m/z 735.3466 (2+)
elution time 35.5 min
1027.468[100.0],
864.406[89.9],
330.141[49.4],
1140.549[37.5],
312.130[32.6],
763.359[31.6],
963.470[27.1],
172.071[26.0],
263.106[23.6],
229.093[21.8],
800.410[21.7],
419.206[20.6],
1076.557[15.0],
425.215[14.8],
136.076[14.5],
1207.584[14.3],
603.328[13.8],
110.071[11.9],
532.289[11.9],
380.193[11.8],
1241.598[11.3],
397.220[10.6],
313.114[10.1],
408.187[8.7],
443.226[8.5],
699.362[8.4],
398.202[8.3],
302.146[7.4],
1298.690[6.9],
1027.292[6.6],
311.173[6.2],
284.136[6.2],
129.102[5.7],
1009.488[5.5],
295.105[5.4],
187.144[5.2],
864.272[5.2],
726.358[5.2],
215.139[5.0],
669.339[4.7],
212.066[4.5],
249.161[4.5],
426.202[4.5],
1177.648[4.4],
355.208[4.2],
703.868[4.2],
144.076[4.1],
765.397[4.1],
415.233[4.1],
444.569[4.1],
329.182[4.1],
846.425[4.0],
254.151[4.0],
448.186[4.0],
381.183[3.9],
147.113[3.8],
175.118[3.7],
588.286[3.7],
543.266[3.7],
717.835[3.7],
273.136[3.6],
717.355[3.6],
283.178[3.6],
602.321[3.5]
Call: NGGTLYTC(+57.02)ALRPM(+15.99)
Confidence in the match: very high
Mods: carbamidomethylation on C8 and oxidation on M13
Theoretical neutral mass: 1468.6803 Da
Explained intensity: 78%
Bond coverage: 10 of 12
From protein: 3 beta-hydroxysteroid dehydrogenase/Delta 5-->4-isomerase type 1 (HSD3B1, P14060)
Measured neutral mass: 1468.679 Da
Stretches of unproven order: N1-G2, P12-M13
Peak annotations: y2 = 263.11; y3 = 419.21; y4 = 532.29; y5 = 603.33; y6 = 763.36; y7 = 864.41; y8 = 1027.47; y9 = 1140.55; y10 = 1241.60; b2 = 172.07; b3 = 229.09; b4 = 330.14; b5 = 443.23; b11 = 1207.58; y3-64 = 355.21; y6-64 = 699.36; y7-64 = 800.41; y8-64 = 963.47; y9-64 = 1076.56; b3-17 = 212.07; b4-18 = 312.13; b4-17 = 313.11; b5-18 = 425.22; b5-17 = 426.20; a2 = 144.08; a4 = 302.15; int(TL-28) = 187.14; int(TL) = 215.14; int(GGTL) = 329.18; imm(Y) = 136.08

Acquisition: Sample: Homo sapiens. Fragmentation was carried out by HCD.